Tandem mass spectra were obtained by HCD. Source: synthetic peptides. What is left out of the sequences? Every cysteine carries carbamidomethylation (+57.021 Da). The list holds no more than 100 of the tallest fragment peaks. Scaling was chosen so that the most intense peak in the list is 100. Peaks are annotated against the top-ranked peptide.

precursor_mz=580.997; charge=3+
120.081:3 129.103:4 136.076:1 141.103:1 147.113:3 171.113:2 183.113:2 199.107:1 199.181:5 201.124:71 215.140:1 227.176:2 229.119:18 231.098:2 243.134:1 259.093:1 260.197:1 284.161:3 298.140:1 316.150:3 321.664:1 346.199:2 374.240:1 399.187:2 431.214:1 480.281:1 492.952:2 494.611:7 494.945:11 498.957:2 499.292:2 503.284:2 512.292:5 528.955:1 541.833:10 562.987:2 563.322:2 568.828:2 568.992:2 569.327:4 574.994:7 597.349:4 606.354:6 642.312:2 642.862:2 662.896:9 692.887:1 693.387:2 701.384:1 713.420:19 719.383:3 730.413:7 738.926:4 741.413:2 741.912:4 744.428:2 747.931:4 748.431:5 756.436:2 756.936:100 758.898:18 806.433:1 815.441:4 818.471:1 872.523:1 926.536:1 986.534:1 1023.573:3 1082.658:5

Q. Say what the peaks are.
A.
129.10 y1-H2O
147.11 y1
201.12 a2
215.14 internal-TI
229.12 b2
243.13 internal-IE
260.20 y2
298.14 b3-H2O
316.15 b3
374.24 y3
399.19 b4-H2O
431.21 internal-STIE
499.29 internal-KQLE
503.28 y4
541.83 y9++
574.99 precursor-H2O+++
597.35 y10-H2O++
606.35 y10++
662.90 y11++
713.42 y12++
744.43 y6
747.93 y13-H2O++
748.43 y13-H2O++ isotope
756.94 y13++
872.52 y7
1082.66 y9

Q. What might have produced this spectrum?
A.
1. DLSTIEPLKQLENLK (confident, 99%)

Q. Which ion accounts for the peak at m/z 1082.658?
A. The ion y9 accounts for m/z 1082.658: the last 9 residues (PLKQLENLK), charge 1+.

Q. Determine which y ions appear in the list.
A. y1, y2, y3, y4, y6, y7, y9, y10, y11, y12 and y13.